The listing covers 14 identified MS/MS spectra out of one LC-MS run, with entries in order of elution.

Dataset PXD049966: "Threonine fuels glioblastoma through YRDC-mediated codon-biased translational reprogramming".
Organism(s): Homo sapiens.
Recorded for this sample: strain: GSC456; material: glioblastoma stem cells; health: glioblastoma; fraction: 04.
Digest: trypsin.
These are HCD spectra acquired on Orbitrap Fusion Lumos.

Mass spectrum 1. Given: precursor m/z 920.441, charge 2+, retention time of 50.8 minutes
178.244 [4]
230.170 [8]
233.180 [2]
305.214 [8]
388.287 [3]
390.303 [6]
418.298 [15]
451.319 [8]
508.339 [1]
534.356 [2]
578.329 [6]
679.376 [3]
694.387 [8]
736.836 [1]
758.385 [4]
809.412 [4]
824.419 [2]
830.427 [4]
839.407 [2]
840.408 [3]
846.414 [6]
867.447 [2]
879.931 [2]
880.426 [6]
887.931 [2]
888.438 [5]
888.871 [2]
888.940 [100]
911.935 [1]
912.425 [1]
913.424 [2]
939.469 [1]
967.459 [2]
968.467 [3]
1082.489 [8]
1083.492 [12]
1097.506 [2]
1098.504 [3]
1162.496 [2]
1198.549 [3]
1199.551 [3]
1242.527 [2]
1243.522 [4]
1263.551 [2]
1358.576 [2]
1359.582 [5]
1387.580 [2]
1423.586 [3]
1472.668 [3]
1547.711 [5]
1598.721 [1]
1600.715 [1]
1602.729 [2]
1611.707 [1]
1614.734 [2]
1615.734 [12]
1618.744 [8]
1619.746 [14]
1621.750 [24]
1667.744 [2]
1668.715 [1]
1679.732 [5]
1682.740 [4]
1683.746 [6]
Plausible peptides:
1. (tmtpro)-LC(cam)TC(cam)QDC(cam)M(ox)K(tmtpro) (confident)
Identified fragments: 451.319 y1, 758.385 y3, 418.298 b1, 578.329 b2, 679.376 b3, 839.407 b4, 967.459 b5, 1082.489 b6, 1242.527 b7, 534.356 y2-CH4SO, 694.387 y3-CH4SO, 809.412 y4-CH4SO, 1097.506 y6-CH4SO, 1198.549 y7-CH4SO, 1358.576 y8-CH4SO, 390.303 a1, 939.469 a5, 888.438 precursor-CH4SO++, 305.214 cleaved tag, 1199.551 y7-CH4SO isotope

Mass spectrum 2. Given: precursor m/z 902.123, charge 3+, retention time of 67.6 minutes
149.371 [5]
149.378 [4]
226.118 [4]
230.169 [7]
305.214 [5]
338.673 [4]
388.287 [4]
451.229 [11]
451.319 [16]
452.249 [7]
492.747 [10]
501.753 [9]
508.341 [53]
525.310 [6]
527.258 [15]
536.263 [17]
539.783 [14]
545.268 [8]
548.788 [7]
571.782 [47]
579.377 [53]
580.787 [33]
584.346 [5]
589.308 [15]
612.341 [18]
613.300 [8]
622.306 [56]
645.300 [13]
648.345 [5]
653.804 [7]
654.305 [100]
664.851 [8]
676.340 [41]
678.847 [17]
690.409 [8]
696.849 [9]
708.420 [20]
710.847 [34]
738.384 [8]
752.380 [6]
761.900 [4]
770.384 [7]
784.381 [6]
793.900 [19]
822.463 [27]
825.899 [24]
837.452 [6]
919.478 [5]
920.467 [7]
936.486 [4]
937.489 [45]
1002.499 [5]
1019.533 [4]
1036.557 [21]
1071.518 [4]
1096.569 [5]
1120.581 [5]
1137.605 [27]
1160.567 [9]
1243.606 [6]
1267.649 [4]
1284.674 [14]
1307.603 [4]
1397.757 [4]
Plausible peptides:
1. (tmtpro)-M(ox)HSPQTSAM(ox)LFTVDNEAGK(tmtpro) (confident)
Identified fragments: 451.319 y1, 508.341 y2, 579.377 y3, 708.420 y4, 822.463 y5, 937.489 y6, 1036.557 y7, 1137.605 y8, 1284.674 y9, 1397.757 y10, 452.249 b1, 589.308 b2, 676.340 b3, 338.673 b3++, 451.229 b5++, 1002.499 b6, 501.753 b6++, 545.268 b7++, 1160.567 b8, 580.787 b8++, 1307.603 b9, 654.305 b9++, 710.847 b10++, 784.381 b11++, 690.409 y4-H2O, 919.478 y6-H2O, 920.467 y6-NH3, 1019.533 y7-NH3, 1120.581 y8-NH3, 1267.649 y9-NH3, 525.310 b2-CH4SO, 612.341 b3-CH4SO, 837.452 b5-CH4SO, 492.747 b6-H2O++, 1071.518 b7-H2O, 536.263 b7-H2O++, 1096.569 b8-CH4SO, 571.782 b8-H2O++, 1243.606 b9-CH4SO, 645.300 b9-H2O++, 825.899 b12-H2O++, 648.345 a3, 226.118 internal PQ, 305.214 cleaved tag

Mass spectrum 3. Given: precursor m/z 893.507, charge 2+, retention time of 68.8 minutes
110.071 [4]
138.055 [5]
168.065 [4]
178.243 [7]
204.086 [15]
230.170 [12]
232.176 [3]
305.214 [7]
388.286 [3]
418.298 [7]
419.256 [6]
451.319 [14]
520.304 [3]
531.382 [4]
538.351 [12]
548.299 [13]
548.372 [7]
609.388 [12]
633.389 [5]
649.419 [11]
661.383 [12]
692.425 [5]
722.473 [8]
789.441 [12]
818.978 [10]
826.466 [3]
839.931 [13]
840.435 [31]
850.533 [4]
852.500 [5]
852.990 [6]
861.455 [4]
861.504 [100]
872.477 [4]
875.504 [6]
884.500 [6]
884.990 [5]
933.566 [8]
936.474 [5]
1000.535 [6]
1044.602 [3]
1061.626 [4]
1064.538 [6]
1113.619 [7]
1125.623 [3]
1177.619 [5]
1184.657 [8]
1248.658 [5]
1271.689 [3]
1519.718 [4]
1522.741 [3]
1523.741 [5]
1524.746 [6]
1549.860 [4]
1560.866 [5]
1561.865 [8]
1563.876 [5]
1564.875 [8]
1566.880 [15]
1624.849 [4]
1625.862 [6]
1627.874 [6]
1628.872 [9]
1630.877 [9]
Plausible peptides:
1. (tmtpro)-NELQM(ox)QLASK(tmtpro) (confident)
Identified fragments: 451.319 y1, 538.351 y2, 609.388 y3, 722.473 y4, 850.533 y5, 1125.623 y7, 419.256 b1, 548.299 b2, 661.383 b3, 789.441 b4, 936.474 b5, 1064.538 b6, 1177.619 b7, 1248.658 b8, 933.566 y6-CH4SO, 1061.626 y7-CH4SO, 872.477 b5-CH4SO, 1000.535 b6-CH4SO, 1113.619 b7-CH4SO, 1184.657 b8-CH4SO, 1271.689 b9-CH4SO, 520.304 a2, 633.389 a3, 861.504 precursor-CH4SO++, 884.500 precursor-H2O++, 884.990 precursor-NH3++, 305.214 cleaved tag

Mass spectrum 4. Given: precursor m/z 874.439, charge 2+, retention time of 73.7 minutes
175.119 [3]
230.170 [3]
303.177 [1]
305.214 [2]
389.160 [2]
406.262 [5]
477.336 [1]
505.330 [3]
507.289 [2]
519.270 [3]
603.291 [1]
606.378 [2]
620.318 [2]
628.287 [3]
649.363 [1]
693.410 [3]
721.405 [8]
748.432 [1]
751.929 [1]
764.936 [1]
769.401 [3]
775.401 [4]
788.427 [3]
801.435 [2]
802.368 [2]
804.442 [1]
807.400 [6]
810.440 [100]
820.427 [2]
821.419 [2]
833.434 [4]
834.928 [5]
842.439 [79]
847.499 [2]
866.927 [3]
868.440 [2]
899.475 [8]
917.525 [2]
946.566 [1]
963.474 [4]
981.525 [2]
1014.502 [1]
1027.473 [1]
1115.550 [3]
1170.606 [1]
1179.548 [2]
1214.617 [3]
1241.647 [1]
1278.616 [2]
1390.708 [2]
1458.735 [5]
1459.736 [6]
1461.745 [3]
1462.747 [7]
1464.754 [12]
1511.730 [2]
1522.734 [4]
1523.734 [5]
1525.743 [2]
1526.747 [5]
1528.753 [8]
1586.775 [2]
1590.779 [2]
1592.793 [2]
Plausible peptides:
1. (tmtpro)-TVTDM(ox)LM(ox)TIC(cam)AR (fairly confident)
Identified fragments: 175.119 y1, 519.270 y4, 620.318 y5, 1027.473 y8, 406.262 b1, 505.330 b2, 606.378 b3, 721.405 b4, 868.440 b5, 981.525 b6, 389.160 y3-NH3, 603.291 y5-NH3, 963.474 y8-CH4SO, 1179.548 y10-CH4SO, 1278.616 y11-CH4SO, 804.442 b5-CH4SO, 917.525 b6-CH4SO, 477.336 a2, 693.410 a4, 842.439 precursor-CH4SO++, 305.214 cleaved tag

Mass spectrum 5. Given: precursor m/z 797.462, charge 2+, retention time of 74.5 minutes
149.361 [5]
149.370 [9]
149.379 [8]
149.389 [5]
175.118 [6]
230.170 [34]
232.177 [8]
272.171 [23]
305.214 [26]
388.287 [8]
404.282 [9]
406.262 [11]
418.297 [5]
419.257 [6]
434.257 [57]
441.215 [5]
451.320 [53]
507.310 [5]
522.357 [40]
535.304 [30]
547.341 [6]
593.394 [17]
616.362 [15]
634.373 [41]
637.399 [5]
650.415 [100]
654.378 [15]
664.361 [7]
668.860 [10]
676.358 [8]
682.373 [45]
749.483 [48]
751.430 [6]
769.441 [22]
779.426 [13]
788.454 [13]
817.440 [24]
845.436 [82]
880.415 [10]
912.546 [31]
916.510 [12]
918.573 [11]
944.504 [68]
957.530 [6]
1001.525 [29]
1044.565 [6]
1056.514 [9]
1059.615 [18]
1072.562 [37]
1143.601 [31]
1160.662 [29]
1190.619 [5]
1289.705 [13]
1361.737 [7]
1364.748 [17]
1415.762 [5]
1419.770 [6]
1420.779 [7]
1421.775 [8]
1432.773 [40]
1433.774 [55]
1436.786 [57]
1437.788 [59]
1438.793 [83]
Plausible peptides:
1. (tmtpro)-ETFYVGAAK(tmtpro) (confident)
Identified fragments: 451.320 y1, 522.357 y2, 593.394 y3, 650.415 y4, 749.483 y5, 912.546 y6, 1059.615 y7, 1160.662 y8, 434.257 b1, 535.304 b2, 682.373 b3, 845.436 b4, 944.504 b5, 1001.525 b6, 1072.562 b7, 1143.601 b8, 664.361 b3-H2O, 406.262 a1, 507.310 a2, 654.378 a3, 817.440 a4, 916.510 a5, 1044.565 a7, 788.454 precursor-H2O++, 305.214 cleaved tag

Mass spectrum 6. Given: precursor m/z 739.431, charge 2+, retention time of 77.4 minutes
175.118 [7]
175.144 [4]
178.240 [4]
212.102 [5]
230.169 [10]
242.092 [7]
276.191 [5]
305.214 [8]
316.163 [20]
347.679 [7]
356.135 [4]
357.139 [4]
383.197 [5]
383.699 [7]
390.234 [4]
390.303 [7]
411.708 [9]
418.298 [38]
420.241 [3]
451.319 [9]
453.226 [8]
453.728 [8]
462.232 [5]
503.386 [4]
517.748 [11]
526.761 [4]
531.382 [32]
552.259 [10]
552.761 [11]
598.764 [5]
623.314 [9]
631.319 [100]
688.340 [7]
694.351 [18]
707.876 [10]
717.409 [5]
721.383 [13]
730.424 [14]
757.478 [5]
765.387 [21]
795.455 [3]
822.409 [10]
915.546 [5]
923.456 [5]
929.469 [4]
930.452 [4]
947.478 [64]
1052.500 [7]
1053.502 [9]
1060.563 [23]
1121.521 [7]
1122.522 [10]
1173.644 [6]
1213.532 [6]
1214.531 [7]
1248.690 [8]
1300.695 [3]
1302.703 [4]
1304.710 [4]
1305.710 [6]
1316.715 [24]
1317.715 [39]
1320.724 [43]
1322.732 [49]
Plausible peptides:
1. (tmtpro)-LIPEASISTSR (confident)
Identified fragments: 175.118 y1, 721.383 y7, 947.478 y9, 1060.563 y10, 418.298 b1, 531.382 b2, 757.478 b4, 915.546 b6, 929.469 y9-H2O, 930.452 y9-NH3, 390.303 a1, 503.386 a2, 730.424 precursor-H2O++, 305.214 cleaved tag

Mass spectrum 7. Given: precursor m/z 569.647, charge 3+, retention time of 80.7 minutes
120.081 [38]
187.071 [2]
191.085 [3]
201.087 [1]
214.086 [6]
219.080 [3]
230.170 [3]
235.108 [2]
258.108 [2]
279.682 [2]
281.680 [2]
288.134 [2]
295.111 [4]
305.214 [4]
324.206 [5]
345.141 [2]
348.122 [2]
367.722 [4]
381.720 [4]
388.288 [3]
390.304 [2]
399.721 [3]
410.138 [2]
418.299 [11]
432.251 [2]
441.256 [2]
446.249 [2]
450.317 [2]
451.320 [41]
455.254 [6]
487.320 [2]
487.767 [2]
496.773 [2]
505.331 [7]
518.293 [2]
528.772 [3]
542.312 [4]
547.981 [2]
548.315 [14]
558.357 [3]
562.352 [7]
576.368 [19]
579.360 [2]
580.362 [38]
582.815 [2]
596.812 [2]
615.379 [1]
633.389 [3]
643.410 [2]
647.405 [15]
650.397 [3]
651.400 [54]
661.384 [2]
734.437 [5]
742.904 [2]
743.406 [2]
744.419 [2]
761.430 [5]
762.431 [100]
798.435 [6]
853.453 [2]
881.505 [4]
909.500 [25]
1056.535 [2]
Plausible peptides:
1. (tmtpro)-ISQEFESMK(tmtpro) (confident)
Identified fragments: 451.320 y1, 798.435 y4, 399.721 y4++, 418.299 b1, 505.331 b2, 633.389 b3, 762.431 b4, 909.500 b5, 1056.535 y6-H2O, 528.772 y6-H2O++, 487.320 b2-H2O, 615.379 b3-H2O, 744.419 b4-H2O, 390.304 a1, 734.437 a4, 881.505 a5, 191.085 internal SM-CO, 219.080 internal SM, 258.108 internal QE, 345.141 internal SQE, 348.122 internal ESM, 120.081 imm. F, 305.214 cleaved tag

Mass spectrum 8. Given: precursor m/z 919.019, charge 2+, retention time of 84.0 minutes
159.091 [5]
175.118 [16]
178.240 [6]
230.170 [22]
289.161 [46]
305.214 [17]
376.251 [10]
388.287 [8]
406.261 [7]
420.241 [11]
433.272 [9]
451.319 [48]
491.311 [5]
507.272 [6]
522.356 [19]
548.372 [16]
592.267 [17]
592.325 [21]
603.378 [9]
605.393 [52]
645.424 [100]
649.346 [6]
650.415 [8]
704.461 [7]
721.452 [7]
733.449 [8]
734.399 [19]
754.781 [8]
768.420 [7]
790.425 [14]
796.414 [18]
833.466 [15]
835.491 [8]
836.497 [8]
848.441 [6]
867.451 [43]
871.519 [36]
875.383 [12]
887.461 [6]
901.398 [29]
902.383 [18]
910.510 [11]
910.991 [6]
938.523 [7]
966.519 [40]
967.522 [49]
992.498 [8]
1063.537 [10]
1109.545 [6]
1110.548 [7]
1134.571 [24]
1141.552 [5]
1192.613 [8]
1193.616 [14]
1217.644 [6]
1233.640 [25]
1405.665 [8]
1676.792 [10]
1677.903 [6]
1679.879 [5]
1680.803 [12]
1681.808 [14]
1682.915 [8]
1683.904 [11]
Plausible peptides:
1. (tmtpro)-TADGFAVPEPPK(tmtpro) (confident)
Identified fragments: 451.319 y1, 548.372 y2, 645.424 y3, 871.519 y5, 406.261 b1, 592.325 b3, 649.346 b4, 796.414 b5, 867.451 b6, 966.519 b7, 1192.613 b9, 768.420 a5, 938.523 a7, 910.510 precursor-NH3++, 305.214 cleaved tag, 967.522 b7 isotope

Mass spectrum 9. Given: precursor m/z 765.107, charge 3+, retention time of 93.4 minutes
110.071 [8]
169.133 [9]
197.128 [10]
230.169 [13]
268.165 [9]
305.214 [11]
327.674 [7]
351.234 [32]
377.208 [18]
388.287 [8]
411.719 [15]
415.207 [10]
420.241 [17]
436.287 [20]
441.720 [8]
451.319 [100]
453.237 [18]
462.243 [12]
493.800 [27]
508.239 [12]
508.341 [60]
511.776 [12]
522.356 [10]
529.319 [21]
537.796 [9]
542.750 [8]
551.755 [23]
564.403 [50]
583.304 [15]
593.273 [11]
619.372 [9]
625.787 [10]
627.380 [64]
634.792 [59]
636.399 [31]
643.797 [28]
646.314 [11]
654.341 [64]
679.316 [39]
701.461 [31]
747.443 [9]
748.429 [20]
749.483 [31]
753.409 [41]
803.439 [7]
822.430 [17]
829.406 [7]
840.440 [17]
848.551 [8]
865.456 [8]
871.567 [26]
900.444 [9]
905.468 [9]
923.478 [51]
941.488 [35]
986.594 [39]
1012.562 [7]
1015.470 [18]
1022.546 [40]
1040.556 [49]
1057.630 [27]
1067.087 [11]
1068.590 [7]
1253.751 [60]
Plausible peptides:
1. (tmtpro)-DYAVSTVPVADGLHLK(tmtpro) (confident)
Identified fragments: 451.319 y1, 564.403 y2, 701.461 y3, 351.234 y3++, 871.567 y5, 436.287 y5++, 986.594 y6, 493.800 y6++, 1057.630 y7, 529.319 y7++, 1253.751 y9, 627.380 y9++, 420.241 b1, 583.304 b2, 654.341 b3, 753.409 b4, 840.440 b5, 941.488 b6, 1040.556 b7, 865.456 b14++, 822.430 b5-H2O, 923.478 b6-H2O, 1022.546 b7-H2O, 1012.562 a7, 169.133 internal VP-CO, 197.128 internal VP, 268.165 internal PVA, 110.071 imm. H, 305.214 cleaved tag
Likely interfering peptide: (tmtpro)-FM(ox)ETADSTTAAVLQGK(tmtpro), 3+, precursor 765.41. Ions: 508.341 y2, 636.399 y3, 749.483 y4, 829.406 b4, 848.551 y5, 900.444 b5, 1015.470 b6

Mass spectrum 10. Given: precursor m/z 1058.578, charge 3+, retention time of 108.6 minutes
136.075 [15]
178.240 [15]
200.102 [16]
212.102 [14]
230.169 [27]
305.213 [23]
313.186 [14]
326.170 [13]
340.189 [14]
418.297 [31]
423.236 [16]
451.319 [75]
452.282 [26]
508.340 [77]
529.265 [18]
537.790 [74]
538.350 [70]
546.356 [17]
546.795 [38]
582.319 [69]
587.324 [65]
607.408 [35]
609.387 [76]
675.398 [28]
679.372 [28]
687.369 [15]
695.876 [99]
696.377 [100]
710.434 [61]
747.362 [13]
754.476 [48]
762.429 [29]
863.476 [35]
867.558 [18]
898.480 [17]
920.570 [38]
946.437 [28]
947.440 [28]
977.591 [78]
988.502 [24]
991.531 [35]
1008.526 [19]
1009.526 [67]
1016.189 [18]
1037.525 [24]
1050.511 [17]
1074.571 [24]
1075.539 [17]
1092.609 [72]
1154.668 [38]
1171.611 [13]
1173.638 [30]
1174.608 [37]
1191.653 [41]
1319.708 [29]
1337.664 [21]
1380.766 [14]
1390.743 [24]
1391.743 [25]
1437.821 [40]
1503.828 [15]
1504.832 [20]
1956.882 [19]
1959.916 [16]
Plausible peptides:
1. (tmtpro)-LQESTQTVQALQYSTVDGPLTASK(tmtpro) (confident)
Identified fragments: 451.319 y1, 538.350 y2, 609.387 y3, 710.434 y4, 920.570 y6, 977.591 y7, 1092.609 y8, 418.297 b1, 546.356 b2, 675.398 b3, 762.429 b4, 863.476 b5, 991.531 b6, 1191.653 b8, 1319.708 b9, 1390.743 b10, 1503.828 b11, 1074.571 b7-H2O, 1173.638 b8-H2O, 200.102 internal QA, 313.186 internal QAL, 136.075 imm. Y, 305.213 cleaved tag, 1391.743 b10 isotope, 1504.832 b11 isotope

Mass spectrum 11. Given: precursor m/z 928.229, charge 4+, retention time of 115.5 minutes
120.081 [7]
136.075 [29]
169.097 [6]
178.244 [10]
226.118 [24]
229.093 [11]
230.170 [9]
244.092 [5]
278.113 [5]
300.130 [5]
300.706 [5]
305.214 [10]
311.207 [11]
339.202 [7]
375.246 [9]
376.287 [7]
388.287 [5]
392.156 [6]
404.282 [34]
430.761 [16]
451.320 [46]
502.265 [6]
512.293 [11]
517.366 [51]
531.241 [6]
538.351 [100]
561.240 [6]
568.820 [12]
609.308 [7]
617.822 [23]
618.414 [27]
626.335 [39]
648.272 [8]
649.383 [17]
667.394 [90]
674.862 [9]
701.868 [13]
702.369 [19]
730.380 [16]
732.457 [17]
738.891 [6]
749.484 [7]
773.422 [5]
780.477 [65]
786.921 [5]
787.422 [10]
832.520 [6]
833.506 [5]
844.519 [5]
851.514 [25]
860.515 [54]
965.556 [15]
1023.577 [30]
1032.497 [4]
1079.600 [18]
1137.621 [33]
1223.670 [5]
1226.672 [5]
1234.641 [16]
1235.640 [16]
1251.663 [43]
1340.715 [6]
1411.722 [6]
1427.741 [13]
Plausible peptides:
1. (tmtpro)-VITNQYNNPAGLYSSENISNFNNALESK(tmtpro) (confident)
Identified fragments: 451.320 y1, 538.351 y2, 667.394 y3, 780.477 y4, 851.514 y5, 965.556 y6, 1079.600 y7, 1226.672 y8, 1340.715 y9, 1427.741 y10, 404.282 b1, 517.366 b2, 618.414 b3, 732.457 b4, 860.515 b5, 1023.577 b6, 1137.621 b7, 1251.663 b8, 649.383 y3-H2O, 833.506 y5-H2O, 1234.641 b8-NH3, 376.287 a1, 832.520 a5, 1223.670 a8, 169.097 internal PA, 226.118 internal PAG, 229.093 internal NN, 244.092 internal EN, 278.113 internal YN, 300.130 internal NNA, 339.202 internal PAGL, 392.156 internal YNN, 502.265 internal PAGLY, 120.081 imm. F, 136.075 imm. Y, 305.214 cleaved tag, 1235.640 b8-NH3 isotope

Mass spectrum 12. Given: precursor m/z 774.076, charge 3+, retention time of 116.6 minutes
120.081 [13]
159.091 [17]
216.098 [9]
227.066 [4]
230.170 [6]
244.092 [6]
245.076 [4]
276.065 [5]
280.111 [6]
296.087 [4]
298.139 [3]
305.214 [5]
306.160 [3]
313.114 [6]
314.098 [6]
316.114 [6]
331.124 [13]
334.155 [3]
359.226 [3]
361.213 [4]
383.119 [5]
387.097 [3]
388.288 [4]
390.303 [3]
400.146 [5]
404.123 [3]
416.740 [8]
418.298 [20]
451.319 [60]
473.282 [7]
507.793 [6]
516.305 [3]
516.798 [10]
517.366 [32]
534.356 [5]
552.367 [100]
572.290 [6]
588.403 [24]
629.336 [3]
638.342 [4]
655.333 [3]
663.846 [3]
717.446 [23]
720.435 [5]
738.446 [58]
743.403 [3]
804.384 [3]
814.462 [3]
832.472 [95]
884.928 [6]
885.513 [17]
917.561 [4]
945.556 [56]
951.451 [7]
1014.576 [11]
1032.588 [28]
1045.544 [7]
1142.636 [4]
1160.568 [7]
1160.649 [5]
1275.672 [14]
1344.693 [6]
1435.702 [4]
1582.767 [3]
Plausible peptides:
1. (tmtpro)-LVAEDLSQDC(cam)FWTK(tmtpro) (confident)
Identified fragments: 451.319 y1, 552.367 y2, 738.446 y3, 885.513 y4, 1045.544 y5, 1160.568 y6, 418.298 b1, 517.366 b2, 588.403 b3, 717.446 b4, 832.472 b5, 945.556 b6, 1032.588 b7, 1160.649 b8, 1275.672 b9, 1435.702 b10, 1582.767 b11, 534.356 y2-H2O, 720.435 y3-H2O, 361.213 y3-NH3++, 814.462 b5-H2O, 1014.576 b7-H2O, 1142.636 b8-H2O, 390.303 a1, 917.561 a6, 216.098 internal SQ, 227.066 internal ED-H2O, 244.092 internal QD, 245.076 internal ED, 276.065 internal DC(cam), 306.160 internal FW-CO, 313.114 internal SQD-H2O, 316.114 internal AED, 331.124 internal SQD, 334.155 internal FW, 404.123 internal QDC(cam), 120.081 imm. F, 159.091 imm. W, 305.214 cleaved tag

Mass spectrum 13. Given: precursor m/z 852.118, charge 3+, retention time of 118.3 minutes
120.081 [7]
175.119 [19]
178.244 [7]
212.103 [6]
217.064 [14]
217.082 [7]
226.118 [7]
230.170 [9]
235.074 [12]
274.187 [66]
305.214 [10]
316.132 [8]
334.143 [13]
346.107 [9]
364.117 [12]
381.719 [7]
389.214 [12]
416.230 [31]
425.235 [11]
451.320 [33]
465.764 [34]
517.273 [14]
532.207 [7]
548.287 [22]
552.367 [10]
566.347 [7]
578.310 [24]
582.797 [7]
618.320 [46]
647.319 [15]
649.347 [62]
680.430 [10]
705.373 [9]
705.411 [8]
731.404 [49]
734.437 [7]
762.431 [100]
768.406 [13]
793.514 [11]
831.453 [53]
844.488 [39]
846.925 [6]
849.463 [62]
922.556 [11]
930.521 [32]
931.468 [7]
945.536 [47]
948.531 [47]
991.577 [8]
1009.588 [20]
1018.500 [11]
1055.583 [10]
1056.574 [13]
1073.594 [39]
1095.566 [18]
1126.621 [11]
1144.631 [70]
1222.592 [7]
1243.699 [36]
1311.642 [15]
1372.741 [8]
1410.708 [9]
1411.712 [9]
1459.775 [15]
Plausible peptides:
1. (tmtpro)-TGDAISVM(ox)SEVAQTLLTQDVR (confident)
Identified fragments: 175.119 y1, 274.187 y2, 389.214 y3, 517.273 y4, 618.320 y5, 731.404 y6, 844.488 y7, 945.536 y8, 1073.594 y9, 1144.631 y10, 1243.699 y11, 1372.741 y12, 1459.775 y13, 578.310 b3, 649.347 b4, 762.431 b5, 849.463 b6, 948.531 b7, 1095.566 b8, 1311.642 b10, 1410.708 b11, 1055.583 y9-H2O, 1056.574 y9-NH3, 1126.621 y10-H2O, 831.453 b6-H2O, 930.521 b7-H2O, 734.437 a5, 217.064 internal M(ox)S-H2O, 217.082 internal SE, 235.074 internal M(ox)S, 316.132 internal SVM(ox)-H2O, 334.143 internal SVM(ox), 346.107 internal M(ox)SE-H2O, 364.117 internal M(ox)SE, 305.214 cleaved tag, 1411.712 b11 isotope

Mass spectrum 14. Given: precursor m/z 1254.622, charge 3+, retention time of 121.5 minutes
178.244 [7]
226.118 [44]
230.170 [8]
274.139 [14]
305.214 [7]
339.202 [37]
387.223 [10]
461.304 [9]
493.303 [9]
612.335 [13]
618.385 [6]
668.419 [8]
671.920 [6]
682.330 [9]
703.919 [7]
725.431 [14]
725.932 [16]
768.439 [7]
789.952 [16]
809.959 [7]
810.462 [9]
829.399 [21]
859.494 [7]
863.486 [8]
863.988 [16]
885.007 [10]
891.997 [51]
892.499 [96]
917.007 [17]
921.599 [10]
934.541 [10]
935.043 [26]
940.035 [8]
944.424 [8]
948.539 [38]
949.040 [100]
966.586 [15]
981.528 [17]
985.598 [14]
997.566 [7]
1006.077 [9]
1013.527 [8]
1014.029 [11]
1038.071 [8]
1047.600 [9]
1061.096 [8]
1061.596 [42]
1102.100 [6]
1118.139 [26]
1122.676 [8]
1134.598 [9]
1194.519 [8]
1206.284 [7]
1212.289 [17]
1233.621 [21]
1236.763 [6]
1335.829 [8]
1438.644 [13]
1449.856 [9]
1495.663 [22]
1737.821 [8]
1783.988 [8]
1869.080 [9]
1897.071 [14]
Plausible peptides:
1. (tmtpro)-M(ox)TK(tmtpro)PPVQEM(ox)VDELQGPFSYDFSYWAR (fairly confident)
Identified fragments: 682.330 y5, 829.399 y6, 944.424 y7, 1194.519 y9, 1438.644 y11, 1495.663 y12, 985.598 b3, 493.303 b3++, 703.919 b7++, 768.439 b8++, 1013.527 b12++, 921.599 b3-CH4SO, 305.214 cleaved tag, 1014.029 b12++ isotope